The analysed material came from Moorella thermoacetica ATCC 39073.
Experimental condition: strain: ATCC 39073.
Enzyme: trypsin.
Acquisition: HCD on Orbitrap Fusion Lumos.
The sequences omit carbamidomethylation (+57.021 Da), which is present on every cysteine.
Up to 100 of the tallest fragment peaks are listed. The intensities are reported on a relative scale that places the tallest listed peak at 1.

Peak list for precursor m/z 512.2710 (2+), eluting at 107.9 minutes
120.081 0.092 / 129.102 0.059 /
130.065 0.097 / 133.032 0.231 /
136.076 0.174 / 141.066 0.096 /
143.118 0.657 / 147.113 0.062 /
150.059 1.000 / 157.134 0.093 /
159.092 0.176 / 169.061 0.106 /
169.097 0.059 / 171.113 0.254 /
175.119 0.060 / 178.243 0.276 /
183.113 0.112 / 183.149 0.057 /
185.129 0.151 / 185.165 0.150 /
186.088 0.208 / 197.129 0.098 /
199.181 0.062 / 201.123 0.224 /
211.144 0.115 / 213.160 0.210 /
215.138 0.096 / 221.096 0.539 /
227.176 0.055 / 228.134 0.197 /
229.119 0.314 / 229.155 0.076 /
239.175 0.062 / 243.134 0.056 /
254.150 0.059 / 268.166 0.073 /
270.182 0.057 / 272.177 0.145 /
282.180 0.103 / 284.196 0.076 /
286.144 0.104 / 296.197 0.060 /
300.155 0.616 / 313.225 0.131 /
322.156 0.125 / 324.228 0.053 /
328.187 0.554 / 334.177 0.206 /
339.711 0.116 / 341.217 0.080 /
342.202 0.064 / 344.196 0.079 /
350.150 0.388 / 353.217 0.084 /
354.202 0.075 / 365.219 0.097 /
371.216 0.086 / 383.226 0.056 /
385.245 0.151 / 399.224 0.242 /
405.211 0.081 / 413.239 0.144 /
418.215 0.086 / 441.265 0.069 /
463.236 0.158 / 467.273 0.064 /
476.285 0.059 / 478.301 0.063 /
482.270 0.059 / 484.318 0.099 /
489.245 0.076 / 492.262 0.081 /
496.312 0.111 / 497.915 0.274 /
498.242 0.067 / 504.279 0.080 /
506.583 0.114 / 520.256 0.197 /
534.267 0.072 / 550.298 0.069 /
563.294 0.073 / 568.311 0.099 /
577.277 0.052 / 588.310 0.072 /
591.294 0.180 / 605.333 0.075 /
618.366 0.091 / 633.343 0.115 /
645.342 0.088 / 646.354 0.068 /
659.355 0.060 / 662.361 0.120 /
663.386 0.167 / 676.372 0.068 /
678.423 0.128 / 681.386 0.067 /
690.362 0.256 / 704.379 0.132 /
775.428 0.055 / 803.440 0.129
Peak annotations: {"y1": 150.059, "y2": 221.096, "y3": 334.177, "y4": 520.256, "b2": 171.113, "b3": 228.134, "b4": 341.217, "b5": 504.279, "b6": 690.362, "b7": 803.440, "a2": 143.118, "a4": 313.225, "a5": 476.285, "a6": 662.361, "int(VGI)": 270.182, "int(IYW)": 463.236, "int(YWLA)": 534.267, "Y immonium": 136.076, "W immonium": 159.092}
Top candidate: AVGIYWLAM, 0.99
Modified residues: none | Chemical formula: C50H74N10O11S | Monoisotopic mass: 1022.5259 Da | Backbone bonds with an ion: 7 of 8 | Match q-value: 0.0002 | Neutral mass: 1022.527 Da | Order taken from the database: A1-V2